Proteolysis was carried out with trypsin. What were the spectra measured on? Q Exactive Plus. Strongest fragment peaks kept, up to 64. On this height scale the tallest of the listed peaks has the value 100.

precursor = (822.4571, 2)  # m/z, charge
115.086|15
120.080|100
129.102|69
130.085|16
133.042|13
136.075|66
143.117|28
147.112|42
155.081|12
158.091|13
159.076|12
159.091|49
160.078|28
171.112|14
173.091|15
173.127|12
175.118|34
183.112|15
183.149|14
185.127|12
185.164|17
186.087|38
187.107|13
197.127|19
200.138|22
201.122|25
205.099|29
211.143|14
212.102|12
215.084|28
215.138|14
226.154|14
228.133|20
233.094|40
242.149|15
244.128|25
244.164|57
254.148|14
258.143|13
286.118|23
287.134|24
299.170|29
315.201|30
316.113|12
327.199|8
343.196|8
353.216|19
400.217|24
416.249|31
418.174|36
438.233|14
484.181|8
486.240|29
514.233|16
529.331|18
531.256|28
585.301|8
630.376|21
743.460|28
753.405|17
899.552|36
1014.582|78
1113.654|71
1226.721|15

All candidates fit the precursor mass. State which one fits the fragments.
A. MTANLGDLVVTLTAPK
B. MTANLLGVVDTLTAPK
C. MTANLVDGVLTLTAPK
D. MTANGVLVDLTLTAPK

The answer is C. A count of matched b and y ions gives 11 for A, 11 for B, 14 for C and 10 for D.

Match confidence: secure
Assignments: y10 at 1014.582 | y11 at 1113.654 | y1-H2O at 129.102 | y2 at 244.164 | y1 at 147.112 | b2 at 233.094 | b4 at 418.174 | y9 at 899.552 | y4 at 416.249 | y3 at 315.201 | a2 at 205.099 | internal-ANL at 299.170 | b2-H2O at 215.084 | b5 at 531.256 | y7 at 743.460 | internal-TANL at 400.217 | internal-TAN at 287.134 | b3-H2O at 286.118 | y6 at 630.376 | y5 at 529.331 | b5-NH3 at 514.233 | y1-NH3 at 130.085 | y12 at 1226.721 | y2-H2O at 226.154 | internal-NLV at 327.199